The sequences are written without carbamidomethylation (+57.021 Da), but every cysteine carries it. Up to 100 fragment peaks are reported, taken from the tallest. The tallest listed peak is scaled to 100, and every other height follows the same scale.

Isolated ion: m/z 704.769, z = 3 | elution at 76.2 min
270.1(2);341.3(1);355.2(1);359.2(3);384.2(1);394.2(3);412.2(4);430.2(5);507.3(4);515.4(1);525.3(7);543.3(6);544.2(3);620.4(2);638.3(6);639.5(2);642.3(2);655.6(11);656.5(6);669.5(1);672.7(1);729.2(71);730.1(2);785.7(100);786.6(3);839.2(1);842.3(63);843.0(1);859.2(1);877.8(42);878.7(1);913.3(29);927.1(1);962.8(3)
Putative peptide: STVAAIIFPVMILALVAVRK
Conf.: fairly confident
Chemical formula: C100H174N24O23S; Monoisotopic mass: 2111.2904 Da; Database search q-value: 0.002; Precursor neutral mass: 2111.285 Da; Order not shown by the fragments: S1-T2, P9-K20
Fragment matches:
b3-H2O: 270.1
b4: 359.2
b5-H2O: 412.2
b5: 430.2
b6-H2O: 525.3
b6: 543.3
b6 M+1: 544.2
b7-H2O: 638.3
b7-H2O M+1: 639.5
y18+++: 642.3
y12++: 655.6
y13++: 729.2
y14++: 785.7
y15++: 842.3
y16++: 877.8
y17++: 913.3
y18++: 962.8

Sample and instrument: The study's record names Mus musculus and Rattus norvegicus. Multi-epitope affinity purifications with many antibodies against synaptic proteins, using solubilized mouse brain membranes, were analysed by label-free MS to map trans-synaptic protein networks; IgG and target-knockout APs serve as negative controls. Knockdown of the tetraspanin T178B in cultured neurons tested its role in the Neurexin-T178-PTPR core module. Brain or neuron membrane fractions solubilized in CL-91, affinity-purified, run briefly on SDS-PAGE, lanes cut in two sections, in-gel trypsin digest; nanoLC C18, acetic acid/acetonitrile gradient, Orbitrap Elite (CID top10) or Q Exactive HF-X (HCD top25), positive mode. Sample conditions: material: brain membrane fraction; treatment: affinity purification with anti-TAFA2; method: Orbitrap Elite, CID top10. Proteolysis was carried out with trypsin. Peptide fragmentation: CID. Fragments were measured at unit resolution, so match them within 0.5 m/z.